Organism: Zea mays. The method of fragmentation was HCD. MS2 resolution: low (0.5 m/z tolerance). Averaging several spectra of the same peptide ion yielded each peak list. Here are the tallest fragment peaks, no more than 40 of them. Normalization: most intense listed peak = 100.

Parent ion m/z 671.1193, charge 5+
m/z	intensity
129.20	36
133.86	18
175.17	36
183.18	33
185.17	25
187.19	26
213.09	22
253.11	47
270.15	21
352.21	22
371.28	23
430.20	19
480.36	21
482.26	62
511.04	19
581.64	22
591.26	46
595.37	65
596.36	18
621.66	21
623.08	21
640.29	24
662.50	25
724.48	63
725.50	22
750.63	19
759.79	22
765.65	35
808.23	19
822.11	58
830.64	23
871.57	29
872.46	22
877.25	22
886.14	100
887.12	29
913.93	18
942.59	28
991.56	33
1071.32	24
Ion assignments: [(175.17, "y1 +R"), (482.26, "y3 +FC(cam)"), (595.37, "y4 +L"), (724.48, "y5 +E"), (871.57, "y6 +F"), (942.59, "y7 +A"), (253.11, "b2 +DH"), (352.21, "b3 +V"), (480.36, "b5 +GA"), (765.65, "b14^2+"), (822.11, "b15^2+ +L"), (886.14, "b16^2+ +Q"), (591.26, "b16^3+"), (1071.32, "b19^2+ +PLC(cam)"), (596.36, "y4 13C"), (725.50, "y5 13C")]
Sequence: DHVGAIASFDHHLELQPLC(cam)GPDAFELFC(cam)R
Estimated confidence: confident, 99%
Modified residues: carbamidomethylation on C19 and carbamidomethylation on C28; Matched intensity: 55%; Backbone bonds with an ion: 13 of 28; Order not fixed by the main ion series: D1-H2, G4-A5, I6-E14, P17-C19, G20-D22, F27-C28